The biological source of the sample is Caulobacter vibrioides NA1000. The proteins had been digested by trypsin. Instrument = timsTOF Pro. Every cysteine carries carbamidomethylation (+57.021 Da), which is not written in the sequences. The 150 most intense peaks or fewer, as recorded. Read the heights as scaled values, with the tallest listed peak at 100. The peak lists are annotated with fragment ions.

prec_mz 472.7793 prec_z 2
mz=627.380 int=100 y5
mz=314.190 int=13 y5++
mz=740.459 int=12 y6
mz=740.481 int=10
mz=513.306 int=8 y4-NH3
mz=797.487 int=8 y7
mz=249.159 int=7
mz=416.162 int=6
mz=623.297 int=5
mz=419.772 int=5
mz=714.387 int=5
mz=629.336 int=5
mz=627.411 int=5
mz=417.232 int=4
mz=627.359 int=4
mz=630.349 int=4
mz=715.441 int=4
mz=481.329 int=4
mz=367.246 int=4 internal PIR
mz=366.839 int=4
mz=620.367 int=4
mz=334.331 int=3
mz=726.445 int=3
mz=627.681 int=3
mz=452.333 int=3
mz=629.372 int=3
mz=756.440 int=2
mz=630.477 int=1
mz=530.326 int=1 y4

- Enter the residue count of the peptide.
  8 residues.

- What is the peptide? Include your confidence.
  FGIPIRLE
How sure: 99%

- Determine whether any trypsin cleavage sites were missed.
  Missed sites: 1, after R6.

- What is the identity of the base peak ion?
  It is y5 at m/z 627.380: the last 5 residues (PIRLE), charge 1+.